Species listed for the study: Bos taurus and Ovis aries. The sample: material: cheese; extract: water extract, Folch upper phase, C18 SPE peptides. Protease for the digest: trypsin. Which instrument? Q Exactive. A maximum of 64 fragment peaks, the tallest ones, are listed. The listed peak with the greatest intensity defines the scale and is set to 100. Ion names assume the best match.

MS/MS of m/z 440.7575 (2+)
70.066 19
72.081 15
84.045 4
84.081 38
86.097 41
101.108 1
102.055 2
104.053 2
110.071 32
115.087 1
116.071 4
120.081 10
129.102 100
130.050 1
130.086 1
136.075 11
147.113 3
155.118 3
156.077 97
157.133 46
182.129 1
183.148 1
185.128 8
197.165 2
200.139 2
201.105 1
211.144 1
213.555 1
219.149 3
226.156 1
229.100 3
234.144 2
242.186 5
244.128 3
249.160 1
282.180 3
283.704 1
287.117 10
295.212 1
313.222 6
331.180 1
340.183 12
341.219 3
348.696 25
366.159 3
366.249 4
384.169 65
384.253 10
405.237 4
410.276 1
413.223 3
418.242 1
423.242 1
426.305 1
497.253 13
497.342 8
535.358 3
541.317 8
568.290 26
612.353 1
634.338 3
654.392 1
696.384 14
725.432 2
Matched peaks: {"imm P": 70.066, "imm K-NH3": 84.081, "imm L/I": 86.097, "imm K": 101.108, "imm M": 104.053, "imm H": 110.071, "y1": 156.077, "a2": 157.133, "internal-LP-CO": 183.148, "b2": 185.128, "internal-KA": 200.139, "internal-PM-CO": 201.105, "internal-LP": 211.144, "internal-PM": 229.100, "internal-LK": 242.186, "internal-ALP": 282.180, "y2": 287.117, "b3-H2O": 295.212, "b3": 313.222, "y6-NH3++": 340.183, "y6++": 348.696, "y3-H2O": 366.159, "b4-H2O": 366.249, "y3": 384.169, "y7++": 405.237, "internal-KALP": 410.276, "internal-ALPM": 413.223, "internal-LKAL": 426.305, "y4": 497.253, "b5": 497.342, "y5": 568.290, "y6": 696.384, "b7": 725.432}
Match: ALKALPMH (near certain)
Formula: C40H69N11O9S; Theoretical neutral mass: 879.5000 Da; Explained intensity: 71%; Measured neutral mass: 879.500 Da